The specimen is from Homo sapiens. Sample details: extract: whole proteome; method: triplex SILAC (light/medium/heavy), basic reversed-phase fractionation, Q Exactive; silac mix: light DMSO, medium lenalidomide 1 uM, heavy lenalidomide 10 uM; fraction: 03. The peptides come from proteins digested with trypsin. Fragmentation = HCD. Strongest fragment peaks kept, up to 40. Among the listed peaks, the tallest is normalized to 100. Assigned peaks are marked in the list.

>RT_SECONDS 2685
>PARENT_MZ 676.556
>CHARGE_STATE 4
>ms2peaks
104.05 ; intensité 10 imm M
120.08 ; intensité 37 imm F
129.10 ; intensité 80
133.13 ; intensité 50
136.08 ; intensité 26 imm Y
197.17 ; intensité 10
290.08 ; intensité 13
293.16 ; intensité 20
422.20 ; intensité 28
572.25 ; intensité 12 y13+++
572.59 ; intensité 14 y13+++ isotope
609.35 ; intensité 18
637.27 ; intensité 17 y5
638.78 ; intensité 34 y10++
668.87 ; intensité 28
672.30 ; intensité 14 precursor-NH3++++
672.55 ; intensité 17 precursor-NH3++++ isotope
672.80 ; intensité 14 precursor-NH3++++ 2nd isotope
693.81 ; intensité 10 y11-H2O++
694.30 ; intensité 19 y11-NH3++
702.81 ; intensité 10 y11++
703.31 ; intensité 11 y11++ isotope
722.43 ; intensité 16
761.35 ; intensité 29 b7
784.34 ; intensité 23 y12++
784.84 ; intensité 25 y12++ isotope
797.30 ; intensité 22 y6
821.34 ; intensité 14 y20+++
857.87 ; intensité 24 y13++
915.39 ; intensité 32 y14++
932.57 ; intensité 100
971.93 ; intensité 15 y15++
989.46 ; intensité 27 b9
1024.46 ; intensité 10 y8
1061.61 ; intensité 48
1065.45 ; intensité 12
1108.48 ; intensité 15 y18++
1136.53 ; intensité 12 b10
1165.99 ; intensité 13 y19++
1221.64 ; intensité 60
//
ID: KIMDSGELDFYQHDKVC(+57.02)SNTC(+57.02)R
Chance of being right: 99%
Mods: carbamidomethylation on C17 and carbamidomethylation on C21; Chemical formula: C112H175N33O39S3; Theoretical neutral mass: 2702.1887 Da; Intensity explained: 51%; Cleavages seen: 12 of 21; Protein match: Glucocorticoid modulatory element-binding protein 2 (GMEB2, Q9UKD1); Location: 155-176; Precursor neutral mass: 2702.195 Da